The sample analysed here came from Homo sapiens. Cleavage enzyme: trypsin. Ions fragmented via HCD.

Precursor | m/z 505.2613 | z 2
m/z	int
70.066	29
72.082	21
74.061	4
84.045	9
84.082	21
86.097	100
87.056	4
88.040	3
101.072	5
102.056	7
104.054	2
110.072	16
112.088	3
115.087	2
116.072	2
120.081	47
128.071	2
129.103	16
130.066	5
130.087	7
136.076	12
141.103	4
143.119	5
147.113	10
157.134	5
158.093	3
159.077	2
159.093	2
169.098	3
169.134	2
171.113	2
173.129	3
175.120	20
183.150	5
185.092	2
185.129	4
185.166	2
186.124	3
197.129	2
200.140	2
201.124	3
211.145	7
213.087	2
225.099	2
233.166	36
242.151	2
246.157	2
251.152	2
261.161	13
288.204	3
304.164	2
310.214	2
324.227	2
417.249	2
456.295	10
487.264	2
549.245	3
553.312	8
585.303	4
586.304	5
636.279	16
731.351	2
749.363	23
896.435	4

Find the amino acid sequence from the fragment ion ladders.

Neutral precursor mass: 1008.508 Da, from m/z 505.2613 at charge 2+.

The y ions, taken from the C-terminus, build up from water plus a proton (19.018):
y1 175.120: +156.102 = R
y2 304.164: +129.044 = E
y4 549.245: +245.081 = possibly M + N (order not shown)
y5 636.279: +87.034 = S
y6 749.363: +113.084 = L/I
y7 896.435: +147.072 = F
Intact peptide (MH+) less the final y ion: 113.08 = L/I

Partial sequence: LFLS{245.081}ER. Read L as L or I.

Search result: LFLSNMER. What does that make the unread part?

245.081 = NM (calculated 245.083)
The whole peptide comes to 1008.506 Da, against 1008.508 measured.

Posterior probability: 99%
Labelled peaks:
84.045: immonium E-H2O
86.097: immonium L/I
87.056: immonium N
102.056: immonium E
104.054: immonium M
112.088: immonium R-NH3
120.081: immonium F
158.093: y1-NH3
173.129: internal LS-CO
175.120: y1
201.124: internal LS
233.166: a2
261.161: b2
304.164: y2
549.245: y4
636.279: y5
731.351: y6-H2O
749.363: y6
896.435: y7